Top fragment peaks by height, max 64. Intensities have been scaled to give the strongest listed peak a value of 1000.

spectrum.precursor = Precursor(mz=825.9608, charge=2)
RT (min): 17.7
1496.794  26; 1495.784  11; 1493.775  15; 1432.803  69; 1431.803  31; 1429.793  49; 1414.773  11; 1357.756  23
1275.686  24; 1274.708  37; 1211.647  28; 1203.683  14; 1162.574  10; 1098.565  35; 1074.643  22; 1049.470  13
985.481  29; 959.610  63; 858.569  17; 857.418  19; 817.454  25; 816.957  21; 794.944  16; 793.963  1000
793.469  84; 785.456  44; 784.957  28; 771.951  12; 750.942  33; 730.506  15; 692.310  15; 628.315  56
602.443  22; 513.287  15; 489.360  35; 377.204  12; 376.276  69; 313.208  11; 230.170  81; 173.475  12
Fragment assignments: 376.276 (y1+ +K[TMT6plex]); 489.360 (y2+ +L); 602.443 (y3+ +L); 730.506 (y4+ +Q); 858.569 (y5+ +Q); 959.610 (y6+ +T); 1074.643 (y7+ +D); 1203.683 (y8+ +E); 1274.708 (y9+ +A); 377.204 (b1+ +[TMT6plex]-M[Oxidation]); 692.310 (b4+ +AED); 1049.470 (b7+ +TQQ); 1162.574 (b8+ +L); 513.287 (b3-CH4SO+); 628.315 (b4-CH4SO+); 857.418 (b6-CH4SO+); 985.481 (b7-CH4SO+); 1098.565 (b8-CH4SO+); 1211.647 (b9-CH4SO+); 793.963 (precursor-CH4SO++); 816.957 (precursor-H2O++); 817.454 (precursor-NH3++); 230.170 (whole tag)
Best hit: [TMT6plex]-M[Oxidation]AEDTQQLLK[TMT6plex] (prob. 99%)
Formula: C65[13C]8H125N15[15N]2O23S; Theoretical neutral mass: 1649.9064 Da; Matched intensity: 77%; Backbone bonds with an ion: 9 of 9; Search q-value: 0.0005; Protein: ATP phosphoribosyltransferase (CHLRE_09g410650v5, A0A2K3DFM2); Location: 90-99; Taxon: Chlamydomonas reinhardtii; Observed mass: 1649.907 Da; Stretches of unproven order: none

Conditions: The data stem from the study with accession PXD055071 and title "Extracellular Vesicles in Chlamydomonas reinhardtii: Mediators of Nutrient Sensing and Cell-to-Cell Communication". The origin of the sample is Chlamydomonas reinhardtii. Sample conditions: material: extracellular vesicles from culture medium. The protease used was trypsin. The measurements used Orbitrap Fusion as the mass spectrometer and HCD for fragmentation.